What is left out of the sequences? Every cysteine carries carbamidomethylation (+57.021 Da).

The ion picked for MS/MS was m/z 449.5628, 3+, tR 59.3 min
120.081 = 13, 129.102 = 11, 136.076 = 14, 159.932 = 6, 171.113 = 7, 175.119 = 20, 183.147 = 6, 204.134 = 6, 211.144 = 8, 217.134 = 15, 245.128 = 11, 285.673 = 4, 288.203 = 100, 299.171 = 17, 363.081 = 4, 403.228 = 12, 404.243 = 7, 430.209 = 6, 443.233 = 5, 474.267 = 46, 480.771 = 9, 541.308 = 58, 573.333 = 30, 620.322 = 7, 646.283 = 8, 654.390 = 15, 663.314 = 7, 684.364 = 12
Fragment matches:
175.119 → y1 +R
288.203 → y2 +L
403.228 → y3 +D
474.267 → y4 +A
573.333 → y5 +V
171.113 → b2 +LG
299.171 → b3 +Q
430.209 → b4 +M
646.283 → b6 +TD
684.364 → y6-NH3
Match: LGQMTDQVADLR
Probability correct: 99%
Elemental formula: C55H95N17O20S; Calculated mass: 1345.6660 Da; Bond coverage: 9 of 11; From protein: Vinculin (VCL, P18206); Position in protein: 328-339; Taxon: Homo sapiens; Neutral mass: 1345.667 Da; Specificity: one end was not made by the enzyme

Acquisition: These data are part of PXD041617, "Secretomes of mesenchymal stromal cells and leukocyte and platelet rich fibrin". This sample is of Homo sapiens origin. Experimental condition: material: L-PRF conditioned medium; extract: conditioned medium, 3 kDa ultrafiltration. Protein cleavage by trypsin. These are HCD spectra acquired on LTQ Orbitrap Elite.